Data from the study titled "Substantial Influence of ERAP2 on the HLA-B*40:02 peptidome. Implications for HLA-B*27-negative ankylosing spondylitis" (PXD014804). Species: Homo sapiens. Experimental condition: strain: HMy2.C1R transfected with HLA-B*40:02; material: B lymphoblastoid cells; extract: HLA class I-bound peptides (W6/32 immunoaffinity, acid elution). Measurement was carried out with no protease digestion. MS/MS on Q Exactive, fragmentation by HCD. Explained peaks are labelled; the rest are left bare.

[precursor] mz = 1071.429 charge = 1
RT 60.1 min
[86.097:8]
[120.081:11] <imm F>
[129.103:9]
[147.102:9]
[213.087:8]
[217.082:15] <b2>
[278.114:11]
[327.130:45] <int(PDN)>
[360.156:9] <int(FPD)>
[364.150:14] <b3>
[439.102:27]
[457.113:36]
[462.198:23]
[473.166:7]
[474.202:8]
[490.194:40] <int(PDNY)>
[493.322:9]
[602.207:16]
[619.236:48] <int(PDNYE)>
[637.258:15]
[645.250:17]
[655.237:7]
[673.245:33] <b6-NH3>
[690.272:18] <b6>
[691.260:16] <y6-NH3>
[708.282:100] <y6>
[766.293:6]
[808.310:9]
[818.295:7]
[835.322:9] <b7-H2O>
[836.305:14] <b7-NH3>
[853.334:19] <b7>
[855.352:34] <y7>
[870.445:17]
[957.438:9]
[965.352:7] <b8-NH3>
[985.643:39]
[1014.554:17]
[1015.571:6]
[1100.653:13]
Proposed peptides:
1. SEFPDNYEA | 99%
Modifications: none; Elemental formula: C47H62N10O19; Calculated mass: 1070.4193 Da; Explained intensity: 57%; Bonds covered: 4 of 8; Source protein: Ral GTPase-activating protein subunit beta (RALGAPB, Q86X10); Location: 503-511; Stretches of unproven order: S1-E2, P4-N6, E8-A9